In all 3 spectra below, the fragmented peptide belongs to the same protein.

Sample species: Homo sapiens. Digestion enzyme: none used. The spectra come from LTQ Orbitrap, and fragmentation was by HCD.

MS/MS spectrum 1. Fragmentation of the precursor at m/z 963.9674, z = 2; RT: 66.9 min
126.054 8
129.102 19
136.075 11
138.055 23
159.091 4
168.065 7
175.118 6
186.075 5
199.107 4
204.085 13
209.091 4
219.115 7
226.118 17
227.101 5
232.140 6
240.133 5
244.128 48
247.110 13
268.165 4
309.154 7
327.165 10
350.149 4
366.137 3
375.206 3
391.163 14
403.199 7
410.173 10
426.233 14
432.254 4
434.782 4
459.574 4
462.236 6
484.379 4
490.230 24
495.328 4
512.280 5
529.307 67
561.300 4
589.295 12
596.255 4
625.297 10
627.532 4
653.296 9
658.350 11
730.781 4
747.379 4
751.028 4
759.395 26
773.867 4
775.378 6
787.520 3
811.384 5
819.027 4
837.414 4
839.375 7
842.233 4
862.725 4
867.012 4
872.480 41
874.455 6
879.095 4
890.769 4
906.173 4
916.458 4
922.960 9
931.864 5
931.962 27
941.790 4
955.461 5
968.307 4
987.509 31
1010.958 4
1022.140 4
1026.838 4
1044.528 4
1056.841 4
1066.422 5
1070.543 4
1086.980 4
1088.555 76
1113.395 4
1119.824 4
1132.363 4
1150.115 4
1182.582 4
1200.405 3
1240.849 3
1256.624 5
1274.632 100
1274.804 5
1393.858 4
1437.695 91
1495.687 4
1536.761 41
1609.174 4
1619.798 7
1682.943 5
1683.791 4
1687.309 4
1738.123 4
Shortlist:
* DKM[Oxidation]VYWTDITEPSIGR 99%
Assigned peaks: 136.075 imm. Y, 159.091 imm. W, 175.118 y1, 219.115 int M[Oxidation]V-28, 226.118 b2-18, 227.101 b2-17, 232.140 y2, 244.128 b2, 247.110 int M[Oxidation]V, 327.165 b3-64, 350.149 int YW, 375.206 int KM[Oxidation]V, 391.163 b3, 410.173 int M[Oxidation]VY, 426.233 b4-64, 432.254 y4, 462.236 a4, 490.230 b4, 512.280 y5-17, 529.307 y5, 589.295 b5-64, 596.255 int M[Oxidation]VYW, 625.297 a5, 653.296 b5, 658.350 y6, 759.395 y7, 775.378 b6-64, 839.375 b6, 872.480 y8, 931.962 parent-64^2, 987.509 y9, 1070.543 y10-18, 1088.555 y10, 1256.624 y11-18, 1274.632 y11, 1437.695 y12, 1536.761 y13, 1619.798 y14-64, 1683.791 y14

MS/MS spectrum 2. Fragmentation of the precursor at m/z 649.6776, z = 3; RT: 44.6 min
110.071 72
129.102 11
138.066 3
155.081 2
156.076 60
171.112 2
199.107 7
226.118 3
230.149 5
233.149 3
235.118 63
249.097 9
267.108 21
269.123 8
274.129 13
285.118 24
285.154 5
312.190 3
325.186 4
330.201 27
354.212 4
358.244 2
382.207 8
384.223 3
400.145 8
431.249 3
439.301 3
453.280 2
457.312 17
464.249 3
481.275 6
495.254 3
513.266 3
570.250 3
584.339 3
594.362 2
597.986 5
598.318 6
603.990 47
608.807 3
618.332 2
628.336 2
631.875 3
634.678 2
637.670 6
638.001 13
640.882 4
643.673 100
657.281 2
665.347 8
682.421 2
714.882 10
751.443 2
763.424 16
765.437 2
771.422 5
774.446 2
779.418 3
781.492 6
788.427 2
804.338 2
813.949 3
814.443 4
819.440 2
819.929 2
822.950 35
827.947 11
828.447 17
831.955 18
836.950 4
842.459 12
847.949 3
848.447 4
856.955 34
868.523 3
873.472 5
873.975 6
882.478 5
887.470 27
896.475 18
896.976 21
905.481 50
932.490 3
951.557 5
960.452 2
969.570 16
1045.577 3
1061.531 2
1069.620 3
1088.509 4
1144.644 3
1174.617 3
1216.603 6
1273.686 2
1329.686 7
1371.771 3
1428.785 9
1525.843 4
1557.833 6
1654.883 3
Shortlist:
* HPGNLVIKQRFSGIDEH 99%
Assigned peaks: 110.071 imm. H, 138.066 y1-18, 155.081 int PG, 156.076 y1, 171.112 int GI, 235.118 b2, 267.108 y2-18, 269.123 int PGN, 274.129 b3-18, 285.118 y2, 285.154 int GNL, 382.207 int PGNL, 384.223 int GNLV, 400.145 y3, 481.275 int PGNLV, 570.250 y5, 594.362 int PGNLVI, 603.990 y16^3, 608.807 y10^2, 618.332 b6, 643.673 parent-18^3, 657.281 y6, 665.347 y11^2, 714.882 y12^2, 765.437 b14-18^2, 771.422 y13^2, 774.446 b14^2, 819.440 y14-18^2, 819.929 y14-17^2, 822.950 b15-18^2, 828.447 y14^2, 831.955 b15^2, 847.949 y15-18^2, 848.447 y15-17^2, 856.955 y15^2, 887.470 b16-18^2, 896.475 b16^2, 896.976 y16-17^2, 905.481 y16^2, 960.452 y8, 1088.509 y9, 1216.603 y10, 1329.686 y11

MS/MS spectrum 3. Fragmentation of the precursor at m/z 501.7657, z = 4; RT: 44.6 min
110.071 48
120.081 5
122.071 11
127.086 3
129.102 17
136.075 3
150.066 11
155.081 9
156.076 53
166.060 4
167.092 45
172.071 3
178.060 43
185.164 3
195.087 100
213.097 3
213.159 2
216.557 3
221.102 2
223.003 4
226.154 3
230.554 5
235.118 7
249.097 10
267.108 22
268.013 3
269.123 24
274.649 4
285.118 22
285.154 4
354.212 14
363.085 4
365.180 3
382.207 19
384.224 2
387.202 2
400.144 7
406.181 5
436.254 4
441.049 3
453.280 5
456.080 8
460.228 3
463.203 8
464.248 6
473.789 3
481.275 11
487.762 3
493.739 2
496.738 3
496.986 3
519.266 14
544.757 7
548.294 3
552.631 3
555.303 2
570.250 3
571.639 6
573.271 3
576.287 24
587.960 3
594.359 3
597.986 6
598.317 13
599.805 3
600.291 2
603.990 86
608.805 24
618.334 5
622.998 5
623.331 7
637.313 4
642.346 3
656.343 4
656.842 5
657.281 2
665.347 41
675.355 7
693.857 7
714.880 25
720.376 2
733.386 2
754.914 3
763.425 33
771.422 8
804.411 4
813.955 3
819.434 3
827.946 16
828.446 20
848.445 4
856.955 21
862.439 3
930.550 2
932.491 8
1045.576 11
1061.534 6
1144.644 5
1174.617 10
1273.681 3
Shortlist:
* GHPGNLVIKQRFSGIDEH 99%
Assigned peaks: 110.071 imm. H, 120.081 imm. F, 127.086 int PG-28, 155.081 int PG, 156.076 y1, 167.092 a2, 172.071 int GN, 185.164 int LV-28, 195.087 b2, 213.159 int LV, 235.118 int HP, 267.108 y2-18, 269.123 int PGN, 285.118 y2, 285.154 int GNL, 382.207 int PGNL, 384.224 int GNLV, 400.144 y3, 406.181 int HPGN, 463.203 b5, 481.275 int PGNLV, 519.266 int QRFS, 544.757 y9^2, 548.294 a6, 552.631 y14^3, 570.250 y5, 571.639 y15^3, 576.287 b6, 594.359 int PGNLVI, 599.805 y10-18^2, 600.291 y10-17^2, 603.990 y16^3, 608.805 y10^2, 656.343 y11-18^2, 656.842 y11-18^2 iso1, 657.281 y6, 665.347 y11^2, 675.355 b7, 714.880 y12^2, 771.422 y13^2, 819.434 y14-18^2, 828.446 y14^2, 848.445 y15-17^2, 856.955 y15^2

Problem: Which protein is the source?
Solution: Nidogen-1 (NID1, P14543).

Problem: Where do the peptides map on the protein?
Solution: GHPGNLVIKQRFSGIDEH (526-543), HPGNLVIKQRFSGIDEH (527-543), DKMVYWTDITEPSIGR (989-1004).

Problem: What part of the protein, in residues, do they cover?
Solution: Sequence coverage: 34/1247 residues, 3%.